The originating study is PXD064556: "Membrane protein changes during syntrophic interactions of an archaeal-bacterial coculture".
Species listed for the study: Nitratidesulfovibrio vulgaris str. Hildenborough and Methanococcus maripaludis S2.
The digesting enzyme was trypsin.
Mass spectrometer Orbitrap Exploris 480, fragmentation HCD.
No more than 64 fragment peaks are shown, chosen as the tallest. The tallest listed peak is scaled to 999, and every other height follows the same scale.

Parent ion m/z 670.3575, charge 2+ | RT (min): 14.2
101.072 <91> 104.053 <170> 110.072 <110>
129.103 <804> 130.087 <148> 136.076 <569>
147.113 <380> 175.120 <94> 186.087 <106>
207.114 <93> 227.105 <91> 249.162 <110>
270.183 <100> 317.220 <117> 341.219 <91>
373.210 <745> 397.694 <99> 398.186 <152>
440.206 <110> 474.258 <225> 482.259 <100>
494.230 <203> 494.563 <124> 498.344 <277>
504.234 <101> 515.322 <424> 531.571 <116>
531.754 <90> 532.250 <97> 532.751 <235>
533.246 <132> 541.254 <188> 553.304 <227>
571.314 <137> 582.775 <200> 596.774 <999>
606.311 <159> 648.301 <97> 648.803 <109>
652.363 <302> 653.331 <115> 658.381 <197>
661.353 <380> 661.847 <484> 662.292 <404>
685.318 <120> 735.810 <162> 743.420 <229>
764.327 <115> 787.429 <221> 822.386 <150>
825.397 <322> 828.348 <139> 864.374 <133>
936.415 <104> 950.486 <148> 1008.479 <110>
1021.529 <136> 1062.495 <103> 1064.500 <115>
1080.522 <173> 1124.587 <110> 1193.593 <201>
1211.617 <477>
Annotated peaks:
104.053 → imm(M)
110.072 → imm(H)
129.103 → y_1-18
130.087 → y_1-17
147.113 → y_1
317.220 → y_3
515.322 → y_5
531.754 → b_10-18^2
532.250 → b_10-17^2
606.311 → y_11^2
661.353 → precursor-18^2
661.847 → precursor-17^2
825.397 → b_7
1008.479 → y_9-17
1080.522 → b_10
1124.587 → y_10
1211.617 → y_11
Proposed peptides: {"KSVHEPM[Oxidation]PTGIK": "95%"}
PTMs: oxidation on M7; Molecular formula: C58H98N16O18S; Calculated monoisotopic mass: 1338.6966 Da; Intensity explained: 34%; Cleavages seen: 6 of 11; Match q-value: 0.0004; Taxon: Nitratidesulfovibrio vulgaris; Observed mass: 1338.700 Da; Order not fixed by the main ion series: V3-M7, P8-T9